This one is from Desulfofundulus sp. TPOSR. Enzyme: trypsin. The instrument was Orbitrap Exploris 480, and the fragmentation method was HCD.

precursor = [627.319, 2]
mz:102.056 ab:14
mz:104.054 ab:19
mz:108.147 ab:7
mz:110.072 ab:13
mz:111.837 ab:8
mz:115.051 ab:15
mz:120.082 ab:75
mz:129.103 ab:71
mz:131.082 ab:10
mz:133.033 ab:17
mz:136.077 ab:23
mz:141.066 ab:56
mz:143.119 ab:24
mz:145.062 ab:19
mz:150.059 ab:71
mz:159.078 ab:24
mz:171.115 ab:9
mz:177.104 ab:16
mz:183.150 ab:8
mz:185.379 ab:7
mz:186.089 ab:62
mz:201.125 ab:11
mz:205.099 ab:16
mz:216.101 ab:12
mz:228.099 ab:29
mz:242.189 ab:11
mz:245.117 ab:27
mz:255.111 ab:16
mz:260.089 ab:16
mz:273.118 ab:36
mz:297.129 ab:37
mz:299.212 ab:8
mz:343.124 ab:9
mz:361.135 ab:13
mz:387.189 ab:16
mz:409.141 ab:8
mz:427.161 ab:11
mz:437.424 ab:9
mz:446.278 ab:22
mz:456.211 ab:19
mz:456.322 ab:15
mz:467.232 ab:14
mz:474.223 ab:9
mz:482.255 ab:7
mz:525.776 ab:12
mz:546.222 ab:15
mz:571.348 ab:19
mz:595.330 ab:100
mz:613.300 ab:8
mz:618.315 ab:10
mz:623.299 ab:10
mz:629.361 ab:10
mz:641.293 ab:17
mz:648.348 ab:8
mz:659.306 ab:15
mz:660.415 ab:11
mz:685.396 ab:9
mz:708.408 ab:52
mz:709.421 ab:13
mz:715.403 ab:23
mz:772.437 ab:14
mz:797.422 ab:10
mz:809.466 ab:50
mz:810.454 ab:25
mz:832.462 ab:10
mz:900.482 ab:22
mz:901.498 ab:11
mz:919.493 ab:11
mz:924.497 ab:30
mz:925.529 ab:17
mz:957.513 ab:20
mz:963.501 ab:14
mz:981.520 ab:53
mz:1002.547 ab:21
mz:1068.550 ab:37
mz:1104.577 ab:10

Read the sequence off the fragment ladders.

Converting the precursor at m/z 627.319 (2+) to neutral mass gives 1252.623 Da.

y series (read from the C-terminus; start 19.018, water plus a proton):
y1 150.059: +131.041 = M
y2 297.129: +147.070 = F
y4 467.232: +170.103 = possibly A + V, or G + L/I (order not shown)
y5 595.330: +128.098 = K
y6 708.408: +113.078 = L/I
y7 809.466: +101.058 = T
y8 924.497: +115.031 = D
y9 981.520: +57.023 = G
y10 1068.550: +87.030 = S
Final y -> MH+: 185.08 = possibly A + N, or G + Q (order not shown)

Series: b; read from: N-terminus; start: a proton (1.007):
b 115.051: +114.044 = a gap consistent with N, or G + G
b 186.089: +71.038 = A
b 273.118: +87.029 = S
b 546.222: +273.104 = possibly S + W (order not shown)
b 659.306: +113.084 = L/I
b 900.482: +241.176 = possibly K + L/I (order not shown)
b 957.513: +57.031 = G
b 1104.577: +147.064 = F
Gap from the last b ion to MH+ - H2O: 131.04 = M

Between the cleavages of b 900.482 and y 467.232, by the precursor mass: 113.08 = L/I

Together the steps give <114.044>ASGDTLKLGFM, with each open stretch written as its mass. I and L are not distinguished.

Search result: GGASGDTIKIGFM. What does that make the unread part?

GG accounts for the 114.044 gap (calc. 114.043).
Total: 1252.612 Da calculated, 1252.623 Da from the precursor.

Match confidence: near certain, 99%
Identified fragments: Imm-M = 104.054, b2 = 115.051, Imm-F = 120.082, int AS-CO = 131.082, int AS-H2O = 141.066, int IG-CO = 143.119, int SG = 145.062, y1 = 150.059, int AS = 159.078, int IG = 171.115, int GF-CO = 177.104, b3 = 186.089, int GF = 205.099, int GAS = 216.101, int IK = 242.189, b4-H2O = 255.111, int SGD = 260.089, b4 = 273.118, y2 = 297.129, int KIG = 299.212, int SGDT = 361.135, int GDTI = 387.189, b6-H2O = 427.161, int KIGF = 446.278, int TIKI = 456.322, y4 = 467.232, y9-H2O++ = 482.255, y10-H2O++ = 525.776, b7 = 546.222, y5 = 595.330, precursor-H2O++ = 618.315, b8-H2O = 641.293, b8 = 659.306, y6 = 708.408, y7 = 809.466, b10 = 900.482, y8 = 924.497, b11 = 957.513, y9-H2O = 963.501, y9 = 981.520, y10 = 1068.550, b12 = 1104.577